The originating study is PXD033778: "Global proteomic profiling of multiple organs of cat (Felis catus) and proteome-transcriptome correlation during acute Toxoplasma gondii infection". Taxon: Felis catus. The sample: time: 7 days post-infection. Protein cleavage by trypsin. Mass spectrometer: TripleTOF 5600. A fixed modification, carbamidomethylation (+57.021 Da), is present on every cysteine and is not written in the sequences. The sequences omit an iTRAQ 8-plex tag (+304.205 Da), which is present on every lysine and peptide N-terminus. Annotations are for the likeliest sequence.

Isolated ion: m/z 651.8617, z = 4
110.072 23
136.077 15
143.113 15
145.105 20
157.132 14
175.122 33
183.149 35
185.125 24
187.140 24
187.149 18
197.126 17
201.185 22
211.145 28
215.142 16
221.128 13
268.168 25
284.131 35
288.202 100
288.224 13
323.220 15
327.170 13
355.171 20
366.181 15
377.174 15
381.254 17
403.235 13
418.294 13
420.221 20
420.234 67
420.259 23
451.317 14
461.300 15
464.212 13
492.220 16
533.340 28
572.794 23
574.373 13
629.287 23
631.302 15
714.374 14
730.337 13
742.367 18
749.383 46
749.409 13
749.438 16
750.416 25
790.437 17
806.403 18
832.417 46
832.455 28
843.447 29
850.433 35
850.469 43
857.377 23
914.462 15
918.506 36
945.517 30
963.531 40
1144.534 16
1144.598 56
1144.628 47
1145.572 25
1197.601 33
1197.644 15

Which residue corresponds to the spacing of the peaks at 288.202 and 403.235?
The separation is 115.033, consistent with aspartate (D) at residue mass 115.027.

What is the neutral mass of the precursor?
The calculation (m/z − 1.00728) × 4 returns 2603.418 Da.

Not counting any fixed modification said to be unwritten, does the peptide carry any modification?
None to report.

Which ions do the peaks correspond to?
immonium H 110.072
y(1) 175.122
y(2) 288.202
int(HLD) 366.181
y(3) 403.235
b(1) 420.234
int(PEGAH) 492.220
y(10)²⁺ 572.794
int(PEGAHH) 629.287
b(4) 749.409
y(6) 790.437
b(5)-H2O 832.455
y(7)-H2O 843.447
b(5) 850.433
y(8) 918.506
b(6)-H2O 945.517
b(6) 963.531
y(10) 1144.598

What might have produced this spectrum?
DITDTLVAITIPEGAHHLDLR (99%)

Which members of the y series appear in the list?
y1, y2, y3, y6, y8 and y10.

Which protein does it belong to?
Prolylcarboxypeptidase (PRCP, A0ABI7ZI50), residues 492 to 512.

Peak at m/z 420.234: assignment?
The identity of the m/z 420.234 peak is b(1): the first residue (D), charge 1+.